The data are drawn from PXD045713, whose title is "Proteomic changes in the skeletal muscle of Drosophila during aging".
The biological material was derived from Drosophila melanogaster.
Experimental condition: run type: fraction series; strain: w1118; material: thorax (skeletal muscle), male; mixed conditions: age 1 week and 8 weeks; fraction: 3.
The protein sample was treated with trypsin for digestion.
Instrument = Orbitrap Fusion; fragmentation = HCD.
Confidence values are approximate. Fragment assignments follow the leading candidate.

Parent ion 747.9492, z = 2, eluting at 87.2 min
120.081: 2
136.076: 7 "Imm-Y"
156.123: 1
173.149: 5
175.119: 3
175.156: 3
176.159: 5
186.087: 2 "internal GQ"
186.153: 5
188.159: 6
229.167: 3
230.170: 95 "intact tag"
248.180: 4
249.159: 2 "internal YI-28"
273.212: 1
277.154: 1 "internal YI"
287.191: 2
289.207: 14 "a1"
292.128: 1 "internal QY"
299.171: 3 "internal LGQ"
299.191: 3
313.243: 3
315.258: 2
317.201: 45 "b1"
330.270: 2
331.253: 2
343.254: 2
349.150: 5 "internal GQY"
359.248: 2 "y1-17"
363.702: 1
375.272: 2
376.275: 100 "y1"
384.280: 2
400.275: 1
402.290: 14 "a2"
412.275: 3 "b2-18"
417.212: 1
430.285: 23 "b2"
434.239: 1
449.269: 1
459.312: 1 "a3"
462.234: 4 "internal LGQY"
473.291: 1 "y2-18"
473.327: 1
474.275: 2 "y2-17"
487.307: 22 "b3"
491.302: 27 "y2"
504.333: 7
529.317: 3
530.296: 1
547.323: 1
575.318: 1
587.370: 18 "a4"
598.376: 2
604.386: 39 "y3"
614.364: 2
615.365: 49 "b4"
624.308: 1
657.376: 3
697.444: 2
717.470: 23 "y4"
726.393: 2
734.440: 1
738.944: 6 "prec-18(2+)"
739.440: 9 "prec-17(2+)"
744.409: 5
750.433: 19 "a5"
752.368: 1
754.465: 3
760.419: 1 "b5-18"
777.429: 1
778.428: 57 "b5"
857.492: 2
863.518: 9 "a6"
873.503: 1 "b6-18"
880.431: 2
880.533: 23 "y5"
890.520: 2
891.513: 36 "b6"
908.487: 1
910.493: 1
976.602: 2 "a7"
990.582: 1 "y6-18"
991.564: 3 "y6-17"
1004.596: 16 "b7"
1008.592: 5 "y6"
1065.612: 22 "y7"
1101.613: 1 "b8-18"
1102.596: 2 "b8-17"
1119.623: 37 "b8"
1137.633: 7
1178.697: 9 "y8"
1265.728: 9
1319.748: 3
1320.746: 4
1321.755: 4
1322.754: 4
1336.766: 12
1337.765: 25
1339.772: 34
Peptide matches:
1. (+229.16)-SLGQYILDK(+229.16), high
Calculated monoisotopic mass: 1493.8859 Da; Precursor mass error: -1.4 ppm; Cleavages seen: 8 of 8; Stretches of unproven order: none